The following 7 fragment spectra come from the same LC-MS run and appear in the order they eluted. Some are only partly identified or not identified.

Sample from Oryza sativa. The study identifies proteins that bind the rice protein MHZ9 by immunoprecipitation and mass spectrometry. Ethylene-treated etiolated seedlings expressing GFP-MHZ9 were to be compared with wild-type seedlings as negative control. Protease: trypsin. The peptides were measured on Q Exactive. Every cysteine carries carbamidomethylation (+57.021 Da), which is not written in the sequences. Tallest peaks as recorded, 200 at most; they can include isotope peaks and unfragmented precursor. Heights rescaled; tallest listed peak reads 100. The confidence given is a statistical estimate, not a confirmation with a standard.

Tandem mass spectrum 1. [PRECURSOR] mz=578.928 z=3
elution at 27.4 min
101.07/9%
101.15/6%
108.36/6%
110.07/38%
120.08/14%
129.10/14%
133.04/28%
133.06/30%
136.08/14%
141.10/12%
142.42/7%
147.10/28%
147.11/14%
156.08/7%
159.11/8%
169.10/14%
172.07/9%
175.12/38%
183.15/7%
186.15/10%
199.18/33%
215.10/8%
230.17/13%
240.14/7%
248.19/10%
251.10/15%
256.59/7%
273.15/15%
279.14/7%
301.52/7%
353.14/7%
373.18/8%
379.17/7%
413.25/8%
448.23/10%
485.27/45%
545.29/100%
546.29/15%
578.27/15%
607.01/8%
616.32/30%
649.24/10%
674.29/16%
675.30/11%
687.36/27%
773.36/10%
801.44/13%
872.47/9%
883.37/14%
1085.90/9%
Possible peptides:
- ASHSYGAVDCAAPLCR, fairly high, 90%
Elemental formula: C71H111N23O24S2
Bond coverage: 7 of 15
Residues whose order the peaks leave open: A1-A7, D9-C10, L14-C15
Fragment ions: 110.07 (imm(H)), 133.04 (imm(C(cam))), 136.08 (imm(Y)), 175.12 (y1), 240.14 (internal-AAP), 273.15 (y4 2+), 448.23 (y3), 545.29 (y4), 546.29 (y4 isotope), 616.32 (y5), 674.29 (b7), 675.30 (b7 isotope), 687.36 (y6), 773.36 (b8)

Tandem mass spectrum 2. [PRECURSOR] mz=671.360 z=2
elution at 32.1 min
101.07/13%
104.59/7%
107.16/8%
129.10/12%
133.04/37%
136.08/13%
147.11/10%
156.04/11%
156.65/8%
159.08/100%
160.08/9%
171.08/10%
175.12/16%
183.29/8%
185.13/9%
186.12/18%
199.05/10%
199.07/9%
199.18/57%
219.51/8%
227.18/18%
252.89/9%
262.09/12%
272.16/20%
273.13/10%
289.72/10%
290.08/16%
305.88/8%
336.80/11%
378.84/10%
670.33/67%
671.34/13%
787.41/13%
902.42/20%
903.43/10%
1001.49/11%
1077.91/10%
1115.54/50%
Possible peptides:
- IINVDNVQEAAR, fairly high, 90%
Elemental formula: C56H96N18O20
Bond coverage: 5 of 11
Residues whose order the peaks leave open: N6-A11
Fragment ions: 101.07 (imm(Q)), 175.12 (y1), 199.18 (a2), 227.18 (b2), 787.41 (y7), 902.42 (y8), 903.43 (y8 isotope), 1001.49 (y9), 1115.54 (y10)

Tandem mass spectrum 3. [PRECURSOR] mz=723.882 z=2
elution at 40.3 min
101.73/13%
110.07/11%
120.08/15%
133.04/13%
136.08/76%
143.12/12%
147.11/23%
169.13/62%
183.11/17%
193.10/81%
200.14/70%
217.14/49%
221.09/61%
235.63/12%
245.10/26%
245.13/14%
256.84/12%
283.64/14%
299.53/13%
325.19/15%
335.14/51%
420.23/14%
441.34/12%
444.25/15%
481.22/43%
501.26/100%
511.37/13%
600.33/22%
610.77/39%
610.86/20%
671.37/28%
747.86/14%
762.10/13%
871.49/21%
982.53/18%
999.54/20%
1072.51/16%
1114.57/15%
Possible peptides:
- GYNIQSLAVGPAEK, high, 99%
Elemental formula: C64H103N17O21
Bond coverage: 9 of 13
Residues whose order the peaks leave open: G1-Y2, S6-L7, P11-E13
Fragment ions: 136.08 (imm(Y)), 147.11 (y1), 193.10 (a2), 221.09 (b2), 325.19 (internal-AVGP), 335.14 (b3), 444.25 (y4), 501.26 (y5), 600.33 (y6), 671.37 (y7), 871.49 (y9), 982.53 (y10-NH3), 999.54 (y10)

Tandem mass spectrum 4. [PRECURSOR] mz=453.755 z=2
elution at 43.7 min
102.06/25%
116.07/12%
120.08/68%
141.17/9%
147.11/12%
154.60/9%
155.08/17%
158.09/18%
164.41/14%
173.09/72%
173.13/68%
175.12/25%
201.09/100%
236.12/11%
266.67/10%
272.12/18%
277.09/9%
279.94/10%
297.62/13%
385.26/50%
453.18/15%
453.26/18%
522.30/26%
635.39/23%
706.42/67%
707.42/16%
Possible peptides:
- AEALSLFR, high, 98%
Elemental formula: C41H67N11O12
Bond coverage: 4 of 7
Residues whose order the peaks leave open: A1-E2, S5-F7
Fragment ions: 102.06 (imm(E)), 120.08 (imm(F)), 158.09 (y1-NH3), 173.09 (a2), 175.12 (y1), 201.09 (b2), 272.12 (b3), 522.30 (y4), 635.39 (y5), 706.42 (y6), 707.42 (y6 isotope)

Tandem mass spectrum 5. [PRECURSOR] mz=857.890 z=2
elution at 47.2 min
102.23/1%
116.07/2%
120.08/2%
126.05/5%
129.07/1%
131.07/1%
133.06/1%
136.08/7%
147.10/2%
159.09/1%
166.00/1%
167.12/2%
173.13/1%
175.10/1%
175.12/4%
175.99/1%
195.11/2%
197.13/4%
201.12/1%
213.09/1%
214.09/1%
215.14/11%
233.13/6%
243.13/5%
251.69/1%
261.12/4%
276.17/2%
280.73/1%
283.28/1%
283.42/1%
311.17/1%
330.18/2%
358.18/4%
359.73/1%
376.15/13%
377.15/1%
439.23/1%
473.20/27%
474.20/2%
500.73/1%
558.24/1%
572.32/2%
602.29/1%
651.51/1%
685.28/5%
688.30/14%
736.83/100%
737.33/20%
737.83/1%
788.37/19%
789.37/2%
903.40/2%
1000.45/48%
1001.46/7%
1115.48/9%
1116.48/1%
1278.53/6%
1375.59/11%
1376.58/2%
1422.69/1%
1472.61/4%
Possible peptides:
- ELPPYDPDWYYTR, high, 99%
Elemental formula: C82H107N17O24
Bond coverage: 11 of 12
Residues whose order the peaks leave open: E1-L2
Fragment ions: 136.08 (imm(Y)), 159.09 (imm(W)), 167.12 (internal-PP-CO), 175.12 (y1), 195.11 (internal-PP), 213.09 (internal-DP), 215.14 (a2), 233.13 (internal-PY-CO), 243.13 (b2), 261.12 (internal-PY), 276.17 (y2), 358.18 (internal-PPY), 376.15 (internal-PYD), 377.15 (internal-PYD isotope), 439.23 (y3), 473.20 (internal-PPYD), 474.20 (internal-PPYD isotope), 500.73 (y7 2+), 558.24 (y8 2+), 602.29 (y4), 685.28 (internal-PPYDPD), 688.30 (y10 2+), 736.83 (y11 2+), 737.33 (y11 2+ isotope), 737.83 (y11 2+ 2nd isotope), 788.37 (y5), 789.37 (y5 isotope), 903.40 (y6), 1000.45 (y7), 1001.46 (y7 isotope), 1115.48 (y8), 1116.48 (y8 isotope), 1278.53 (y9), 1375.59 (y10), 1376.58 (y10 isotope)

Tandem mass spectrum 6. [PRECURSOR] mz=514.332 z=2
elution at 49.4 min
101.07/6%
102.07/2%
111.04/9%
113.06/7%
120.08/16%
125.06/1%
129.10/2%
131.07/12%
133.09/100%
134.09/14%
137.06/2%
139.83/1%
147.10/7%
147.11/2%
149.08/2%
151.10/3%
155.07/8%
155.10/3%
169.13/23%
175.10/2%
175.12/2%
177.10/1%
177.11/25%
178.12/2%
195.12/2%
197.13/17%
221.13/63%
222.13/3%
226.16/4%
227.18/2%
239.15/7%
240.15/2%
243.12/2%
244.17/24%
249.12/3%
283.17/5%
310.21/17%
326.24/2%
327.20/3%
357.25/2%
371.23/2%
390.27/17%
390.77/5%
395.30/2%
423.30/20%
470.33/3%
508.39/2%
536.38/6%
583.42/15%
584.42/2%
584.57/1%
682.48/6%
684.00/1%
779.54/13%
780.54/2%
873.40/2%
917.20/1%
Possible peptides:
- TFPVILLPK, high, 99%
Elemental formula: C52H86N10O11
Bond coverage: 7 of 8
Residues whose order the peaks leave open: T1-F2
Fragment ions: 120.08 (imm(F)), 129.10 (y1-H2O), 147.11 (y1), 221.13 (a2), 222.13 (a2 isotope), 226.16 (y2-H2O), 244.17 (y2), 249.12 (b2), 310.21 (internal-PVI), 326.24 (internal-VIL), 357.25 (y3), 390.27 (y7 2+), 390.77 (y7 2+ isotope), 423.30 (internal-PVIL), 470.33 (y4), 536.38 (internal-PVILL), 583.42 (y5), 584.42 (y5 isotope), 682.48 (y6), 779.54 (y7), 780.54 (y7 isotope)

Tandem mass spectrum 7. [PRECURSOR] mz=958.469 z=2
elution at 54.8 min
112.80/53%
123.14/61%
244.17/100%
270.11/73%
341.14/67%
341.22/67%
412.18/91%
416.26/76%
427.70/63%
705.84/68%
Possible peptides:
- DPGAAMMLAELAMEAGLPK, low, 60%
- another sequence or form, low, 40%
Fragment ions: 244.17 (y2), 270.11 (b3), 341.14 (b4), 412.18 (b5)